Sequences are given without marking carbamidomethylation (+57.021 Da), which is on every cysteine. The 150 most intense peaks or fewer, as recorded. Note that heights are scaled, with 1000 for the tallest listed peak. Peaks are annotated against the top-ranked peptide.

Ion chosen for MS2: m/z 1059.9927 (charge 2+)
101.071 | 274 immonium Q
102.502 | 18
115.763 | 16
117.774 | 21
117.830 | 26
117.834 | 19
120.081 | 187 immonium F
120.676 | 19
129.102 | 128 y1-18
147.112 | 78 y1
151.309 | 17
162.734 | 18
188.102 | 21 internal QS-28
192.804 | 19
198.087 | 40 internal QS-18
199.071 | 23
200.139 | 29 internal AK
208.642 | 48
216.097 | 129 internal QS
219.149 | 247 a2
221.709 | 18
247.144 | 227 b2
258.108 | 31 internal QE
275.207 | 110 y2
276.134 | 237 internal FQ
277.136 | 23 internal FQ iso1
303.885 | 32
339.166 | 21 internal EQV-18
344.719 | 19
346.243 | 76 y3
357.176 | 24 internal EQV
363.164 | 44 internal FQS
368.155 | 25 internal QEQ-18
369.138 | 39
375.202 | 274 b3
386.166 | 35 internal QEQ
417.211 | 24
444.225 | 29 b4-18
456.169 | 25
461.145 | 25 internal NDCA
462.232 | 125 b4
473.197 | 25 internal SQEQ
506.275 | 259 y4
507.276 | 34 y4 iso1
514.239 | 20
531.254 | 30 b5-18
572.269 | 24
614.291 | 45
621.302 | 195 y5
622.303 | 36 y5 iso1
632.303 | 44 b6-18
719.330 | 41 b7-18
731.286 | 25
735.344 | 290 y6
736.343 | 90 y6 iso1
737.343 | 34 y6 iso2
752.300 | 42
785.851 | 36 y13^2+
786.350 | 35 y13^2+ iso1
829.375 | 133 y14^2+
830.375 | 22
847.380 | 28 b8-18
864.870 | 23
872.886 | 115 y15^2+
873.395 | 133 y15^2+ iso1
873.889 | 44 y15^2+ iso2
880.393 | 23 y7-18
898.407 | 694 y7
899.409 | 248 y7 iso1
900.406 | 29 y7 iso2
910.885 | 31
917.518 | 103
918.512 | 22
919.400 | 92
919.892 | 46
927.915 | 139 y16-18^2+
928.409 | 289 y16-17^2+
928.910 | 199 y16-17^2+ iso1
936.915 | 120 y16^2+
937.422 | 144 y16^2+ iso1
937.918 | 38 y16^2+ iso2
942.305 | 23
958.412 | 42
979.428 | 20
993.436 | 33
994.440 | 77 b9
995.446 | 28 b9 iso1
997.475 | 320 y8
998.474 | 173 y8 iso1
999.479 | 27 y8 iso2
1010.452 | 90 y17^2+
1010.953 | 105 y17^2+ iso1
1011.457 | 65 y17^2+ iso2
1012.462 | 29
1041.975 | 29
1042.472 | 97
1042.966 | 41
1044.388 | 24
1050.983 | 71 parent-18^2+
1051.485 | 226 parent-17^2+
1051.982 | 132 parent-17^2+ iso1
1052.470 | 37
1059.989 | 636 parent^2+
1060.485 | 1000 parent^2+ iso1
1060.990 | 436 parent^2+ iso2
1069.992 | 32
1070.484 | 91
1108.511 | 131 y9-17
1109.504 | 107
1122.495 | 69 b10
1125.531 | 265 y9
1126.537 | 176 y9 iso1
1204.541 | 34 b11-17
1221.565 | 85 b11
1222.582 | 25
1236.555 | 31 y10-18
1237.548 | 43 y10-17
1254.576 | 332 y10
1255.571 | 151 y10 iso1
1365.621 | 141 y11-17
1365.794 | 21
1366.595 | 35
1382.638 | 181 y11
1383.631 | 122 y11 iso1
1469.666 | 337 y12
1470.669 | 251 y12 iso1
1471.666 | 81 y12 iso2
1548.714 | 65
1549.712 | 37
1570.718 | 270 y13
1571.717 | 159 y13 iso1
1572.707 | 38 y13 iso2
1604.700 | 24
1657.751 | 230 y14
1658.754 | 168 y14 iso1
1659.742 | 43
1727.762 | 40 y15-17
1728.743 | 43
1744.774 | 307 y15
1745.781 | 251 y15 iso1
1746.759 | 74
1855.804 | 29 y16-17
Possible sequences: {"VFQSSTSQEQVYNDCAKK": "high, 99%"}
Precursor error: +1.0 ppm
Bonds covered: 17 of 17
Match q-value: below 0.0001
Source protein: Kinesin-1 heavy chain (KIF5B, P33176)
Taxon: Homo sapiens
Precursor neutral mass: 2117.971 Da
Order not fixed by the main ion series: none

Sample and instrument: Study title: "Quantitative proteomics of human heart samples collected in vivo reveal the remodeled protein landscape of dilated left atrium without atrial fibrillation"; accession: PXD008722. The biological source of the sample is Homo sapiens. Deep label-free proteomics of cardiac biopsies taken during mitral valve surgery from patients with mitral valve regurgitation and dilated left atrium but no atrial fibrillation, comparing right atrium, left atrium and left ventricle. These runs cover only right atrial biopsies from three individuals, each pre-fractionated into 12 high-pH fractions. Recorded for this sample: material: right atrium biopsy; clinical group: mitral valve regurgitation; fraction: 5. Enzymatic digestion was performed using trypsin. Instrument and fragmentation method: Q Exactive, HCD.